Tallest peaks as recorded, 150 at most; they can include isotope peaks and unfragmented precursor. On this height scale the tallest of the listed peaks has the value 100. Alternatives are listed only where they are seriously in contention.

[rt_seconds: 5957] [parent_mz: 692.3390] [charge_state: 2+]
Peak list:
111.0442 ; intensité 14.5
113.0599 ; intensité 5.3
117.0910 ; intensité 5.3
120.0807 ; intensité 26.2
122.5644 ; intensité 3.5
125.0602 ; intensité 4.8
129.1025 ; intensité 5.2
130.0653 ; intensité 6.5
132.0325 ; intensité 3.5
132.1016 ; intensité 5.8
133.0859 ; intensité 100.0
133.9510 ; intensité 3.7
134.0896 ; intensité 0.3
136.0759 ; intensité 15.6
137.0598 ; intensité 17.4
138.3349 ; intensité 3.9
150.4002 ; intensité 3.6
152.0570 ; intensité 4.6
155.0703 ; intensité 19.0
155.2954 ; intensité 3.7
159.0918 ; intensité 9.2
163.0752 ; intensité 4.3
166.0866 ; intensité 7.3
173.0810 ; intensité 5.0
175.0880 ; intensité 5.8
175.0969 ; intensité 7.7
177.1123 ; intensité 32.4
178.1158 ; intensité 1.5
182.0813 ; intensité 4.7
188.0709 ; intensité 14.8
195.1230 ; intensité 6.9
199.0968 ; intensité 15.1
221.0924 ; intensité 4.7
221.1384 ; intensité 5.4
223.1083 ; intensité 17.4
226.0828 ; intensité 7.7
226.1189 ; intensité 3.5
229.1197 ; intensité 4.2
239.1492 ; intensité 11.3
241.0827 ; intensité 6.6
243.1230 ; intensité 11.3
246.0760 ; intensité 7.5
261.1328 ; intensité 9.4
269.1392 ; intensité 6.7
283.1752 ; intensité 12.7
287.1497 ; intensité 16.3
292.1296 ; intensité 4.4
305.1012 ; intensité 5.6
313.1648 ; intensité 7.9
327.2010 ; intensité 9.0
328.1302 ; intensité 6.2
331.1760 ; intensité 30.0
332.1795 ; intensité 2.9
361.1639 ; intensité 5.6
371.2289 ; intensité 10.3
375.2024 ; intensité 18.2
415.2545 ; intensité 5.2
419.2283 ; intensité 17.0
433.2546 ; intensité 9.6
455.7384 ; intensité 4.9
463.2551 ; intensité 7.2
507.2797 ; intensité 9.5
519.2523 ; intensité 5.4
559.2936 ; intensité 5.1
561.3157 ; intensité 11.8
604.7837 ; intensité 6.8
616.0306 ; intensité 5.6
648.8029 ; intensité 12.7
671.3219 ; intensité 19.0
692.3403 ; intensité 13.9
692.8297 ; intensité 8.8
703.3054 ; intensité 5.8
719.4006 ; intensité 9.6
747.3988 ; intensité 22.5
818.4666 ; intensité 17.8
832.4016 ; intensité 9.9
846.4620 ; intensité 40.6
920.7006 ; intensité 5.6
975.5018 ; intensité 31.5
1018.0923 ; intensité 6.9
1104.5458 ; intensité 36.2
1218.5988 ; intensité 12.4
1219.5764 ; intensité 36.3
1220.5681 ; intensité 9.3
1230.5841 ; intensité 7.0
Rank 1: RYIQWVEENF
Probability correct: 0.99
Also possible: nothing close
Modified residues: none; Molecular formula: C65H90N16O18; Theoretical neutral mass: 1382.6619 Da; Mass error: +1.1 ppm; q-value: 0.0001; Observed mass: 1382.663 Da
Matched peaks: 120.0807 -> Imm-F, 136.0759 -> Imm-Y, 159.0918 -> Imm-W, 166.0866 -> y1, 433.2546 -> b3, 561.3157 -> b4, 692.3403 -> parent 2+, 719.4006 -> a5, 747.3988 -> b5, 818.4666 -> a6, 846.4620 -> b6, 975.5018 -> b7, 1104.5458 -> b8, 1218.5988 -> b9

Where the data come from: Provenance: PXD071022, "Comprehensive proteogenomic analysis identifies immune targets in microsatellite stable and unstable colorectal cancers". Organism(s): Homo sapiens. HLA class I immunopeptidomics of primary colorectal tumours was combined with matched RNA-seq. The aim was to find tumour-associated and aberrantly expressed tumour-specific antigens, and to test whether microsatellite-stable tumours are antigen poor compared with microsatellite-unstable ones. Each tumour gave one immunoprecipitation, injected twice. Conditions of this sample: material: primary tumor tissue (sigmoid colon); clinical group: colon adenocarcinoma; extract: HLA class I peptides (W6/32 immunoprecipitation). No enzymatic digestion preceded the measurement of these peptides. Instrument: Orbitrap Ascend.